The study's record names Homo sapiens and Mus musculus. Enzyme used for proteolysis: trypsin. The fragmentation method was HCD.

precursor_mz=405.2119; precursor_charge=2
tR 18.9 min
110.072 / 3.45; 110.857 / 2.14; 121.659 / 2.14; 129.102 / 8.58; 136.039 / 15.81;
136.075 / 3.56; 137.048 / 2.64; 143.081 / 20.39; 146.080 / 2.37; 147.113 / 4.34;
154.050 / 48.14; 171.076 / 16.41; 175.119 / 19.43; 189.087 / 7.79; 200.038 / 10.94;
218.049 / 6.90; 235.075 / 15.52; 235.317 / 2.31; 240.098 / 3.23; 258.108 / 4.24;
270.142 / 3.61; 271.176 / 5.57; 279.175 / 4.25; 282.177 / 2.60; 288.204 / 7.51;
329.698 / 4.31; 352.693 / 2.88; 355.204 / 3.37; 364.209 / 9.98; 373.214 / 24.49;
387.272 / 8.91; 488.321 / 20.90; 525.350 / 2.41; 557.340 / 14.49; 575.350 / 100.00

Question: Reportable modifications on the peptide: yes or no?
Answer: Yes - oxidation on M2.

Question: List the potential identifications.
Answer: SM(ox)STVIR
How sure: very strong, 99%
Runners-up: none

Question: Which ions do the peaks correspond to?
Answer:
* 171.08 = b(2)-CH4SO+
* 175.12 = y(1)+
* 189.09 = int. ST
* 235.08 = b(2)+
* 258.11 = b(3)-CH4SO+
* 271.18 = y(2)-NH3+
* 279.18 = y(5)-H2O++
* 288.20 = y(2)+
* 352.69 = y(6)-H2O++
* 373.21 = precursor-CH4SO++
* 387.27 = y(3)+
* 488.32 = y(4)+
* 557.34 = y(5)-H2O+
* 575.35 = y(5)+

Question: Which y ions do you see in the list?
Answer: y1, y2, y3, y4 and y5.